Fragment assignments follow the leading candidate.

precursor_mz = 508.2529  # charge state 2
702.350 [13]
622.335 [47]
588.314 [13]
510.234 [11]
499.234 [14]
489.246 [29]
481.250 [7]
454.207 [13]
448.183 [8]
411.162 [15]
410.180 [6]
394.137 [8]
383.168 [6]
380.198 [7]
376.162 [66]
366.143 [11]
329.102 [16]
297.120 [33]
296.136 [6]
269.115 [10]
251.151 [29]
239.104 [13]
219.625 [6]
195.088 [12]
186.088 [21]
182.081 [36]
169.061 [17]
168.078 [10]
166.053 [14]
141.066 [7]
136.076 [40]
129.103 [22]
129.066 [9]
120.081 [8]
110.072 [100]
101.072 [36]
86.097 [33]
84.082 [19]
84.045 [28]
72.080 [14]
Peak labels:
V immonium	72.080
Q-NH3 immonium	84.045
L/I immonium	86.097
a(1)	101.072
H immonium	110.072
Y immonium	136.076
b(2)-H2O	168.078
b(2)-NH3	169.061
y(1)	182.081
b(2)	186.088
internal HG	195.088
y(2)	239.104
internal LH	251.151
b(3)-H2O	296.136
b(3)-NH3	297.120
y(3)	376.162
b(7)-H2O++	380.198
b(4)-H2O	410.180
b(4)-NH3	411.162
y(4)	489.246
b(5)-NH3	510.234
y(5)	588.314
b(6)-H2O	622.335
y(6)	702.350
Best match: QGQNVLHGY (firm, 99%)
PTMs: none; Monoisotopic mass: 1014.4883 Da; Precursor mass error: +2.9 ppm; Intensity explained: 78%; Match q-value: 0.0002; From protein: Interstitial collagenase (MMP1, P03956); Position in protein: 352-360; Protein's organism: Homo sapiens; Neutral mass: 1014.491 Da

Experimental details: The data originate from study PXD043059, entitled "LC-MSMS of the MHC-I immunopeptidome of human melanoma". This sample is of Homo sapiens origin. Recorded for this sample: extract: MHC class I immunoprecipitated peptides. Was there a digestion step? No, the peptides were measured without protease treatment. Instrument | orbitrap.